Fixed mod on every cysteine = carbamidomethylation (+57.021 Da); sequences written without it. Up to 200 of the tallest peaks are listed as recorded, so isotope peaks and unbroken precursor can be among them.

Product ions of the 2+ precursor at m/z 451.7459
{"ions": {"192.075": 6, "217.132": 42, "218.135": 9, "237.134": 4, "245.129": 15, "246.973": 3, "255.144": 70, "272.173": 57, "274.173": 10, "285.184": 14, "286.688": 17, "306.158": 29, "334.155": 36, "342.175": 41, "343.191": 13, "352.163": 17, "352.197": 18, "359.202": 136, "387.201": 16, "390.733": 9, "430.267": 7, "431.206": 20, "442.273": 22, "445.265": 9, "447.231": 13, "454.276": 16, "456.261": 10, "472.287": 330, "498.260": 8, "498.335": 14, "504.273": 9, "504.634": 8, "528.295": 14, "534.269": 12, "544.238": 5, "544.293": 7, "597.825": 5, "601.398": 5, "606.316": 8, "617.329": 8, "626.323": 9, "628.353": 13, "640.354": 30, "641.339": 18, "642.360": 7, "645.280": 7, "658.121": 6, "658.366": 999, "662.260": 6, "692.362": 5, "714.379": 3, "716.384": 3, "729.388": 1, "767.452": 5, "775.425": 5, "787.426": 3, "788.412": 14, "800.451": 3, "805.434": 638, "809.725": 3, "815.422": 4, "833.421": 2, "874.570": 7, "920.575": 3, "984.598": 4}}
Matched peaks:
272.173,y2 +PR
359.202,y3 +S
472.287,y4 +L
658.366,y5 +W
805.434,y6 +F
245.129,b2 +PF
431.206,b3 +W
544.293,b4 +L
255.144,y2-NH3
342.175,y3-NH3
454.276,y4-H2O
640.354,y5-H2O
641.339,y5-NH3
787.426,y6-H2O
788.412,y6-NH3
217.132,a2
306.158,FW-CO internal
334.155,FW internal
387.201,WLS internal
534.269,FWLS internal
218.135,a2 13C
Top candidate: PFWLSPR, 99%
Mods: none
Monoisotopic mass: 901.4810 Da
Error: -4.2 ppm
Matched intensity: 88%
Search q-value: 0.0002
Organism: Mus musculus
Observed mass: 901.477 Da
Peptide ends: one end was not made by the enzyme
Stretches of unproven order: P6-R7

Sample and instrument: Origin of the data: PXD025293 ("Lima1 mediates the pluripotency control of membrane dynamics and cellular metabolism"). Species sampled: Mus musculus. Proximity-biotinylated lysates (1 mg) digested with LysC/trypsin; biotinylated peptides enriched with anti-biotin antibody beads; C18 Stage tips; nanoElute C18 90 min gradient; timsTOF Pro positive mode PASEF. Recorded for this sample: treatment: proximity-dependent biotinylation of Lima1 interactors; extract: anti-biotin antibody enrichment of biotinylated peptides. Digest: trypsin. The instrument was timsTOF Pro. Charge deconvolution was applied to those fragments whose charge was readable.